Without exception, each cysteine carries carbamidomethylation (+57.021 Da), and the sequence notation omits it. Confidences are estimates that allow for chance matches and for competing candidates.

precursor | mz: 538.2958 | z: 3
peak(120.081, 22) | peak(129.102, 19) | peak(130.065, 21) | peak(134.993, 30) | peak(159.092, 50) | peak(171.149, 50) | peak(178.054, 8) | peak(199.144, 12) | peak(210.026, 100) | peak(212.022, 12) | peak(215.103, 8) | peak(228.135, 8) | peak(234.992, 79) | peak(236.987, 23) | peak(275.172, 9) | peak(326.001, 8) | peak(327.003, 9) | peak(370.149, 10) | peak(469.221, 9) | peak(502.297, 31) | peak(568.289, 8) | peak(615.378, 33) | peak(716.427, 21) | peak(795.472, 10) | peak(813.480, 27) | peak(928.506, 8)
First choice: GGSWVVVDPTINLQK
Certainty: 90%
PTMs: none
Chemical formula: C73H117N19O22
Calculated monoisotopic mass: 1611.8621 Da
Intensity explained: 38%
Backbone bonds with an ion: 6 of 14
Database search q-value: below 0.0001
Neutral mass: 1611.866 Da
Assignments:
| m/z | ion |
|---|---|
| 129.102 | y(1)-H2O |
| 159.092 | imm(W) |
| 275.172 | y(2) |
| 370.149 | b(4)-H2O |
| 469.221 | b(5)-H2O |
| 502.297 | y(4) |
| 568.289 | b(6)-H2O |
| 615.378 | y(5) |
| 716.427 | y(6) |
| 795.472 | y(7)-H2O |
| 813.480 | y(7) |
| 928.506 | y(8) |

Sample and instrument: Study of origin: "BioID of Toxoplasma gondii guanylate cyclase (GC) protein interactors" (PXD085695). Species: Toxoplasma gondii RH. Recorded for this sample: strain: RH; material: tachyzoites (purified from human foreskin fibroblasts); treatment: biotin 160 µM; time: 18 h; medium: D10 medium on human foreskin fibroblasts; extract: streptavidin pull-down of biotinylated proteins, on-bead trypsin digest. Enzyme used for proteolysis: trypsin. Instrument for these spectra: Q Exactive.